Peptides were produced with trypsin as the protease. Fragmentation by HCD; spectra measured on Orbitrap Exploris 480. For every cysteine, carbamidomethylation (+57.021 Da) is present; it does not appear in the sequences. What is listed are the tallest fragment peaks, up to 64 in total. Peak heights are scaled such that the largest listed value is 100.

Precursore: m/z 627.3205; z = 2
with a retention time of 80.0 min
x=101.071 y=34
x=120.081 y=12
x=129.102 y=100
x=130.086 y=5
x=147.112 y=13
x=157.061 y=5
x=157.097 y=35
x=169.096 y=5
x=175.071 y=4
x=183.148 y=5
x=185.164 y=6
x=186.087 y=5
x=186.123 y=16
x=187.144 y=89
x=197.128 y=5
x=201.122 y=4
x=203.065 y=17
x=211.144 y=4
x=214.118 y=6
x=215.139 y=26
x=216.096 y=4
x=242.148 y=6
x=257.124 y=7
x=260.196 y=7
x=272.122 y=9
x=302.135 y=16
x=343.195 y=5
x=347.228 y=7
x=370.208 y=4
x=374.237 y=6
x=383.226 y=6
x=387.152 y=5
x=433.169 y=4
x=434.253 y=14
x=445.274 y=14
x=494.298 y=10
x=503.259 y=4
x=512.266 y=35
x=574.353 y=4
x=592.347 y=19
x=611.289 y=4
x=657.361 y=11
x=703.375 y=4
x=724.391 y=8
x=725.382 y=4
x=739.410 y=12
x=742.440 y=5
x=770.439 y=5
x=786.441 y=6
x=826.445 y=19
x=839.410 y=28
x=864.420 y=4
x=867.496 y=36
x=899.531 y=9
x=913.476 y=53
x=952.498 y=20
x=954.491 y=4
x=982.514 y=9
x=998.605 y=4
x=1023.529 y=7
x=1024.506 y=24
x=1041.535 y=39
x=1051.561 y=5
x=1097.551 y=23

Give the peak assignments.
147.112 (y1) | 347.228 (y3) | 494.298 (y4) | 657.361 (y5) | 770.439 (y6) | 867.496 (y7) | 434.253 (y7++) | 982.514 (y8) | 1097.551 (y9) | 157.097 (b2) | 272.122 (b3) | 387.152 (b4) | 130.086 (y1-NH3) | 129.102 (a2) | 120.081 (F immonium)

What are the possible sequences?
GVDDPLYFTVK (0.90)

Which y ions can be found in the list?
y1, y3, y4, y5, y6, y7, y8 and y9.

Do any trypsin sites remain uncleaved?
No missed sites.